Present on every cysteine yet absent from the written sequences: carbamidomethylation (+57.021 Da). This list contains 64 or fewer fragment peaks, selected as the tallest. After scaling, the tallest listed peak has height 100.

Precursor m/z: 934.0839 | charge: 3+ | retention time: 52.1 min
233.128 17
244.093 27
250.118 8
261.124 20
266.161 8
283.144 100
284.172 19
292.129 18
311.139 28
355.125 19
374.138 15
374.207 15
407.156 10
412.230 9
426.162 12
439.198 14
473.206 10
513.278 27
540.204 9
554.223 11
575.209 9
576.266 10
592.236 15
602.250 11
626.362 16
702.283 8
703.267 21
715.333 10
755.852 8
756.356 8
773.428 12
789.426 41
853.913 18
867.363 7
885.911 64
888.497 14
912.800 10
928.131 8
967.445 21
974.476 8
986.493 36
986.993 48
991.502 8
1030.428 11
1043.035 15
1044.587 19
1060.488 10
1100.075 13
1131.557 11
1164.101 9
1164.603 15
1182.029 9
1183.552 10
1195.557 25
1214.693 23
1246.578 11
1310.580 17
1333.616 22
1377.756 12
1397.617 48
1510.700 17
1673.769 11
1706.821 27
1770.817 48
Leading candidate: FYQDGAANYPYLSDGM[Oxidation]W[Dioxidation]FLTQHK [fairly confident, 90%]
Modifications: oxidation on M16 and dioxidation on W17
Calculated mass: 2799.2275 Da
Mass error: +0.8 ppm
Share of listed intensity explained: 63%
Bond coverage: 16 of 22
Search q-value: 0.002
Source protein: ABC-type transporter, periplasmic component: NitT family (H16_A0359, Q0KER1)
Residues: 347-369
Protein's organism: Cupriavidus necator
Order not fixed by the main ion series: F1-Y2, G5-N8, G15-M16, H22-K23
Annotation: 233.13 [internal YP-CO] | 244.09 [internal QD] | 261.12 [internal YP] | 266.16 [y(2)-H2O+] | 283.14 [a(2)+] | 284.17 [y(2)+] | 292.13 [internal YQ] | 311.14 [b(2)+] | 374.21 [internal PYL] | 407.16 [internal YQD] | 412.23 [y(3)+] | 439.20 [b(3)+] | 513.28 [y(4)+] | 554.22 [b(4)+] | 576.27 [internal PYLSD] | 626.36 [y(5)+] | 755.85 [y(12)++] | 756.36 [y(12)++ iso1] | 773.43 [y(6)+] | 853.91 [y(14)-CH4SO++] | 867.36 [b(8)+] | 885.91 [y(14)++] | 967.45 [y(15)++] | 974.48 [y(7)-NH3+] | 991.50 [y(7)+] | 1030.43 [b(9)+] | 1131.56 [y(9)-CH4SO+] | 1195.56 [y(9)+] | 1246.58 [y(10)-CH4SO+] | 1310.58 [y(10)+] | 1333.62 [y(11)-CH4SO+] | 1397.62 [y(11)+] | 1510.70 [y(12)+] | 1673.77 [y(13)+] | 1706.82 [y(14)-CH4SO+] | 1770.82 [y(14)+]

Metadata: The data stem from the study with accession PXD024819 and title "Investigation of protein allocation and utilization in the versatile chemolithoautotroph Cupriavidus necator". Sample species: Cupriavidus necator H16. Experimental condition: strain: H16 (DSM 428); genome: GCA_000009285.2; material: whole cells; setting: chemostat steady state; medium: minimal medium, ammonium limitation (fructose carbon source); dilution rate: 0.25 per hour. The digesting enzyme was trypsin. MS2 spectra: HCD, acquired on Q Exactive HF.